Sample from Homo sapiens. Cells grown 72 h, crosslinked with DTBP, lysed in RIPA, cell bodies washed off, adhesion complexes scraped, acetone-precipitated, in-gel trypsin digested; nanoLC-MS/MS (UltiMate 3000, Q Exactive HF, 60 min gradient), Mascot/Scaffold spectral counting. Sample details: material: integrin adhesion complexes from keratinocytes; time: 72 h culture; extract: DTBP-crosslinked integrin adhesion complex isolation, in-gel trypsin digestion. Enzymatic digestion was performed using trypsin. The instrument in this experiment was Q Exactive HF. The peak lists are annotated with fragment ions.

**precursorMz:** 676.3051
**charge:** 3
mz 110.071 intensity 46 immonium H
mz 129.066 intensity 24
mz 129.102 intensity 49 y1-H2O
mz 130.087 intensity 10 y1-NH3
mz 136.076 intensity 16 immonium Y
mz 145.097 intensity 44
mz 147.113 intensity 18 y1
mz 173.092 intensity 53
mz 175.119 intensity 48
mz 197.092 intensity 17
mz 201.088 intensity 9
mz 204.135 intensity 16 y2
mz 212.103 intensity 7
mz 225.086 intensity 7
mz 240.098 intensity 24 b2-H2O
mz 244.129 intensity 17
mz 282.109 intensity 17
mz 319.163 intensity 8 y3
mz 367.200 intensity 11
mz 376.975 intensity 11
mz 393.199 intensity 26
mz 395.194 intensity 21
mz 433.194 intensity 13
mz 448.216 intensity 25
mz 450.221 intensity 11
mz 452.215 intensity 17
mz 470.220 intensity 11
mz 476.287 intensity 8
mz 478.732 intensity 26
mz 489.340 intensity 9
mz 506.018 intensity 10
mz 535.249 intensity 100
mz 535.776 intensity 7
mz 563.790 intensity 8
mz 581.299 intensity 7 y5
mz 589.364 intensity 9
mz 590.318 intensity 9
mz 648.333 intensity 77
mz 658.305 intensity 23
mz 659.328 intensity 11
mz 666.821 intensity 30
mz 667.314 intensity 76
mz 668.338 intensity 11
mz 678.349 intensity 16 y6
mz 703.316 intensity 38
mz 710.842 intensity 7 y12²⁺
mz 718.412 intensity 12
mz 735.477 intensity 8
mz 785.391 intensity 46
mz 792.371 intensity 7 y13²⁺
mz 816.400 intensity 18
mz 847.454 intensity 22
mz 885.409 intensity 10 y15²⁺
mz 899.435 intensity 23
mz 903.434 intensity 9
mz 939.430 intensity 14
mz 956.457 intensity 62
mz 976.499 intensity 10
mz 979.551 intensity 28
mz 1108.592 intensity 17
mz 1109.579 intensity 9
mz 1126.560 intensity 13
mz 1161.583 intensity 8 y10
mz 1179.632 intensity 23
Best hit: EQADYC(cam)VSHMKPYVDGK
Probability: 90%
Chemical formula: C87H131N23O29S2 | Monoisotopic mass: 2025.8924 Da | Precursor mass error: +0.5 ppm | Bond coverage: 9 of 16 | From protein: Spectrin alpha chain, non-erythrocytic 1 (SPTAN1, Q13813) | Position in protein: 2436-2452